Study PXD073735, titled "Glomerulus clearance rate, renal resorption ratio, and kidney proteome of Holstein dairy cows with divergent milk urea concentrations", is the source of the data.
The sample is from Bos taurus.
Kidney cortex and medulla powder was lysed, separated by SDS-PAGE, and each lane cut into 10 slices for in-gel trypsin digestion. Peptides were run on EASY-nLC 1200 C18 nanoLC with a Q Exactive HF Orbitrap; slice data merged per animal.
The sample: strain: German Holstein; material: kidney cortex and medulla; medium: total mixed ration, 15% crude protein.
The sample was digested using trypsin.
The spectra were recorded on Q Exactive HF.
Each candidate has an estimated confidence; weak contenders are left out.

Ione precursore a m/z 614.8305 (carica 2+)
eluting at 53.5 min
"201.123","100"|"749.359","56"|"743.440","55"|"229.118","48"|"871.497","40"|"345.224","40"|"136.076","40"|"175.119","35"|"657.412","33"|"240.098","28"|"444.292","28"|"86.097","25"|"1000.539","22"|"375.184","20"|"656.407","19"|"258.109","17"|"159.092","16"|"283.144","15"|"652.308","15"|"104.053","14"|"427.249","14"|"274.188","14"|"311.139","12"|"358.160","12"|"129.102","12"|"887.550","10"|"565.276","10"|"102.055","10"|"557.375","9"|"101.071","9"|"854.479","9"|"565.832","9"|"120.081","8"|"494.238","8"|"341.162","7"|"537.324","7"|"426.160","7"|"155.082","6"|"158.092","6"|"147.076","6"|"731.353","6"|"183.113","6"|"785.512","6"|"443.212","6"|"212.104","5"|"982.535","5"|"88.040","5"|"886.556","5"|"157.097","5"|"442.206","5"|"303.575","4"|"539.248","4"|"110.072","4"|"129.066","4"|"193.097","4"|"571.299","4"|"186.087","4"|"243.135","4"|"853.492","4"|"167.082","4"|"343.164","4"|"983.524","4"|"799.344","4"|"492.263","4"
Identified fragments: 175.119 is y1 +R, 274.188 is y2 +V, 345.224 is y3 +A, 444.292 is y4 +V, 557.375 is y5 +L, 743.440 is y7 +EG, 871.497 is y8 +Q, 1000.539 is y9 +E, 229.118 is b2 +DL, 358.160 is b3 +E, 158.092 is y1-NH3, 853.492 is y8-H2O, 854.479 is y8-NH3, 427.249 is y8-H2O^2+, 982.535 is y9-H2O, 492.263 is y9-NH3^2+, 88.040 is a1, 201.123 is a2, 240.098 is internal EQ-H2O, 243.135 is internal LE, 258.109 is internal EQ, 86.097 is Imm-L/I, 101.071 is Imm-Q, 102.055 is Imm-E
Rank 1: DLEQEGLVAVR [0.99]
Modified residues: none; Calculated monoisotopic mass: 1227.6459 Da; Precursor mass error: +0.4 ppm; Explained intensity: 57%; Bond coverage: 8 of 10; Protein: Secernin-2 (SCRN2, F1N3R0); Location: 380-390; Measured neutral mass: 1227.646 Da